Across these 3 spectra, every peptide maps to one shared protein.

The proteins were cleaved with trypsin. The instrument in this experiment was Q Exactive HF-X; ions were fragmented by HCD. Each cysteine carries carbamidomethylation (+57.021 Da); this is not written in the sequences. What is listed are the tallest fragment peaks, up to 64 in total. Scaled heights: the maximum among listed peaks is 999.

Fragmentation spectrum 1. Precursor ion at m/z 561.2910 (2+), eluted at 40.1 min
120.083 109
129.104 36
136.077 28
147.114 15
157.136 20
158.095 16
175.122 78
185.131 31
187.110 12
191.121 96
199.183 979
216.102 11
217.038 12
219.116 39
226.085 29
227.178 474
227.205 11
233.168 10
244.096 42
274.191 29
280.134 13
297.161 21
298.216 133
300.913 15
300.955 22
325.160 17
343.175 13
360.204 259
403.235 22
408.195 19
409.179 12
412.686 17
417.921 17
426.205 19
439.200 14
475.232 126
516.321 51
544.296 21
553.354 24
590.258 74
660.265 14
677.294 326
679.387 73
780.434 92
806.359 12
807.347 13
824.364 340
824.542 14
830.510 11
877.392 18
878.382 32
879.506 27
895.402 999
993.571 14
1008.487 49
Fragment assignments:
ion	m/z
y(1)	175.122
y(3)	360.204
y(4)	475.232
y(5)	590.258
y(6)	677.294
y(7)	824.364
y(7)(2+)	412.686
y(8)	895.402
y(9)	1008.487
b(2)	227.178
b(3)	298.216
y(1)-NH3	158.095
y(3)-NH3	343.175
y(6)-NH3	660.265
y(7)-H2O	806.359
y(8)-H2O	877.392
y(8)-NH3	878.382
y(8)-H2O(2+)	439.200
a(2)	199.183
IA-CO internal	157.136
IA internal	185.131
AF-CO internal	191.121
AF internal	219.116
imm. F	120.083
Top candidate: LIAFSDDGQR (prob. 99%)

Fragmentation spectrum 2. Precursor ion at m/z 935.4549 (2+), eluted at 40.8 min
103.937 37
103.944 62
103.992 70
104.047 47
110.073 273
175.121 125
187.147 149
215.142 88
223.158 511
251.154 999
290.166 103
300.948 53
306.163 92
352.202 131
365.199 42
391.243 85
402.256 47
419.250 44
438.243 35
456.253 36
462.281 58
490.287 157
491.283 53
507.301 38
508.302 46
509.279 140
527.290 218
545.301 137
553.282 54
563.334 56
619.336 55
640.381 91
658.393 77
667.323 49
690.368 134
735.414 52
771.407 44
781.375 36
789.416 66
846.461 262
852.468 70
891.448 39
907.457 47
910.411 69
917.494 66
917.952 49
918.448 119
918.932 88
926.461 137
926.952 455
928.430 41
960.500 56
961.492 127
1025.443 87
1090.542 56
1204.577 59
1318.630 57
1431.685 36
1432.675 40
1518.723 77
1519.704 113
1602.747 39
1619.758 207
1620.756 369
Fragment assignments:
ion	m/z
y(1)	175.121
y(2)	306.163
y(3)	419.250
y(4)	490.287
y(5)	619.336
y(6)	690.368
y(8)	846.461
y(9)	960.500
y(13)	1431.685
y(14)	1518.723
y(15)	1619.758
b(2)	251.154
b(3)	352.202
b(5)	553.282
b(6)	667.323
b(7)	781.375
b(8)	910.411
y(15)-NH3	1602.747
a(2)	223.158
parent-H2O(2+)	926.461
parent-NH3(2+)	926.952
LT-CO internal	187.147
LT internal	215.142
imm. H	110.073
y(15) isotope	1620.756
Top candidate: HLTSNNNENGVAEAIMR (prob. 90%)

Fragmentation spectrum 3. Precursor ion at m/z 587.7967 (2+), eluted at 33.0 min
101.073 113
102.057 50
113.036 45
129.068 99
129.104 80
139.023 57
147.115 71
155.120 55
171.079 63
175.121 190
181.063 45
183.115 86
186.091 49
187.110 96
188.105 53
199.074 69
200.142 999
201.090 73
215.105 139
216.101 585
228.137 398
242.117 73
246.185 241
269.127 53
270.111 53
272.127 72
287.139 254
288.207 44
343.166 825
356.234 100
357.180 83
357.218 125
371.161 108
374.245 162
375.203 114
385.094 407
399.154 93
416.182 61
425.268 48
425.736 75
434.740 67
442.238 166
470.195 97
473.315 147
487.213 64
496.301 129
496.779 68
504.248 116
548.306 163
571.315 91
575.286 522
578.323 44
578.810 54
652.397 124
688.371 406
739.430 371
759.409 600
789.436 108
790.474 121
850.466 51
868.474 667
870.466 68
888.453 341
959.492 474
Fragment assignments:
ion	m/z
y(1)	175.121
y(3)	375.203
y(4)	504.248
y(5)	575.286
y(6)	688.371
y(7)	759.409
y(8)	888.453
y(9)	959.492
b(2)	216.101
b(3)	287.139
b(4)	416.182
b(2)-NH3	199.074
b(3)-H2O	269.127
b(3)-NH3	270.111
b(4)-NH3	399.154
b(5)-NH3	470.195
a(2)	188.105
AEA internal	272.127
imm. E	102.057
Top candidate: TNAEAIAEAER (prob. 99%)

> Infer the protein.
Cof-type HAD-IIB family hydrolase (CKN69_07005, A0A2R8A337, Carnobacterium divergens).

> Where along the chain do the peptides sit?
TNAEAIAEAER (23-33), LIAFSDDGQR (171-180), HLTSNNNENGVAEAIMR (267-283).

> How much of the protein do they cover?
38 of 289 residues, which is 13%.